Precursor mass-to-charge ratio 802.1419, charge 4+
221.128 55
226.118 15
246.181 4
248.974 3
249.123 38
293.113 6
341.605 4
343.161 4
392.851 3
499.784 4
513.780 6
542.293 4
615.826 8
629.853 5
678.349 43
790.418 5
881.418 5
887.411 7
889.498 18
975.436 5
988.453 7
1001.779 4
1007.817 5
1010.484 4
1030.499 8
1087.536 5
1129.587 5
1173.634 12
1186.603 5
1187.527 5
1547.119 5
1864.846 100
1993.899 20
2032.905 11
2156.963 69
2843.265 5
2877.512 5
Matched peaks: 226.118: b2-NH3+ | 246.181: y2+ | 513.780: y9++ | 790.418: y7+ | 889.498: y8+ | 1010.484: y17++ | 1087.536: b8+ | 1173.634: y10+ | 1186.603: b9+ | 2032.905: b16+
Candidate: GK[Carbamidomethyl]WERPFEVKDTEEEDFHVDQVTTVK 0.15; alternatively [Carbamidomethyl]-GKWERPFEVKDTEEEDFHVDQVTTVK 0.10; alternatively other 0.75
The fragments leave the site open.

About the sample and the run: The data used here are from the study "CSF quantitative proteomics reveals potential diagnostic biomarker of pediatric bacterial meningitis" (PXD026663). The sample was sourced from Homo sapiens. Sample conditions: material: cerebrospinal fluid. Enzyme: trypsin. Spectra were acquired on Q Exactive. Multiply charged fragments may be listed at their singly charged m/z, since the data were charge-deconvoluted.